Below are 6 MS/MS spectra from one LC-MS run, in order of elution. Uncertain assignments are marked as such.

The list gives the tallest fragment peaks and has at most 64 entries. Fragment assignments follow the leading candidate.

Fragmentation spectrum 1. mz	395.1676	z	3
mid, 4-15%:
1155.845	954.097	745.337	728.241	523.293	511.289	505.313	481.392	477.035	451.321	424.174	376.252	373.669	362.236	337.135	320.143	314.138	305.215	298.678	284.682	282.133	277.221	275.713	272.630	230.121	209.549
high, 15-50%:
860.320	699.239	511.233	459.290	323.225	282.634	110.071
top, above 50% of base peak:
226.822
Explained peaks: nothing assigned
Sequence: unassigned
Neutral mass: 1182.481 Da

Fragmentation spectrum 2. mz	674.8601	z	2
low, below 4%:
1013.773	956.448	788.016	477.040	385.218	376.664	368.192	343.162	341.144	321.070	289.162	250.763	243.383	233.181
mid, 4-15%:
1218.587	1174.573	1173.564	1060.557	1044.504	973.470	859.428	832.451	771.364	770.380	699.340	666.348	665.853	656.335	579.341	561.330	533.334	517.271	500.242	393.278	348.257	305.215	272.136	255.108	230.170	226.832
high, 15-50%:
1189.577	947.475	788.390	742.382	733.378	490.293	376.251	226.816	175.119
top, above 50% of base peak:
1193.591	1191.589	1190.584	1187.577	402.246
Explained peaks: 175.119 [y1], 289.162 [y2], 859.428 [y7], 973.470 [y8], 376.251 [b1], 490.293 [b2], 1060.557 [b7], 272.136 [y2-17], 956.448 [y8-17], 348.257 [a1], 665.853 [parent-18^2+], 666.348 [parent-17^2+], 305.215 [tag ion]
Sequence: (+304.21)-ANLVDENNR
How sure: 0.45
Could also be: anything else (confidence 0.55)
Neutral mass: 1347.706 Da

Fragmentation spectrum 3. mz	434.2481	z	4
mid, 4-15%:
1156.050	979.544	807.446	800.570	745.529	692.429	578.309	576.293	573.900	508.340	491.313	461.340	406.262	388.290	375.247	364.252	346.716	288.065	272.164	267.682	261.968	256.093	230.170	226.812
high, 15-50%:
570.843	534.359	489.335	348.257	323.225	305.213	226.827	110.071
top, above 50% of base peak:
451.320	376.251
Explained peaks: nothing assigned
Sequence: none found
Neutral mass: 1732.963 Da

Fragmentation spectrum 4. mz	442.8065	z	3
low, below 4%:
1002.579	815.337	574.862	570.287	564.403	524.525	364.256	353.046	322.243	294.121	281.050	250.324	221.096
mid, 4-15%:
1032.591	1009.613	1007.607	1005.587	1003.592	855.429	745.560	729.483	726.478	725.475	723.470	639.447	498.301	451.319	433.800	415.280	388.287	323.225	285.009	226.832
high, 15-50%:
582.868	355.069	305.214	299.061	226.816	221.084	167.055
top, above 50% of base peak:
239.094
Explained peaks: nothing assigned
Sequence: no reliable match
Neutral mass: 1325.398 Da

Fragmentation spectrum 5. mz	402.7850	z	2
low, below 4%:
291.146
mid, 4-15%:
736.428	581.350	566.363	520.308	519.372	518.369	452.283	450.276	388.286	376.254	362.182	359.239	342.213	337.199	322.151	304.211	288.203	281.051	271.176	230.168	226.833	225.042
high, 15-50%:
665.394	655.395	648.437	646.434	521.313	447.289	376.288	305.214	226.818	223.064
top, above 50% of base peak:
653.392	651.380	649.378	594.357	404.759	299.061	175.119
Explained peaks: nothing assigned
Sequence: no confident match
Neutral mass: 803.555 Da

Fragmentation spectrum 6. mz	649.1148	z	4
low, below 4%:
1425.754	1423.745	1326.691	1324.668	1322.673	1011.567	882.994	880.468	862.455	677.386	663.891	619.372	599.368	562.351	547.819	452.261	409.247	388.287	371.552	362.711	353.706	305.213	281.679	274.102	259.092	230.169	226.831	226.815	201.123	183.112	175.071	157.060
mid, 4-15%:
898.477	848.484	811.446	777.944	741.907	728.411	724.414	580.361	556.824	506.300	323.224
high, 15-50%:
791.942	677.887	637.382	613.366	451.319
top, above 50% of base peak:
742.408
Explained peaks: nothing assigned
Sequence: no confident match
Neutral mass: 2592.430 Da

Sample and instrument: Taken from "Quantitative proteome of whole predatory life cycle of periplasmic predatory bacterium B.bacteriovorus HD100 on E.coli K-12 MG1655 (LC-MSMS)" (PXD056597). Sample origin: Bdellovibrio bacteriovorus HD100. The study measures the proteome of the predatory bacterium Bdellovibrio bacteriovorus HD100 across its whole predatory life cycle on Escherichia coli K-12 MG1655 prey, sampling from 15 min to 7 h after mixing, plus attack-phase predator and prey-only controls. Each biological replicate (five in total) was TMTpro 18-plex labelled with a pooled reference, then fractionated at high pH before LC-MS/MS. Sample details: strain: HD100 and K-12 MG1655; material: cell pellet; genotype: wild type; medium: Ca/HEPES buffer. Protease for the digest: trypsin. Note that the instrument was Orbitrap Fusion Lumos.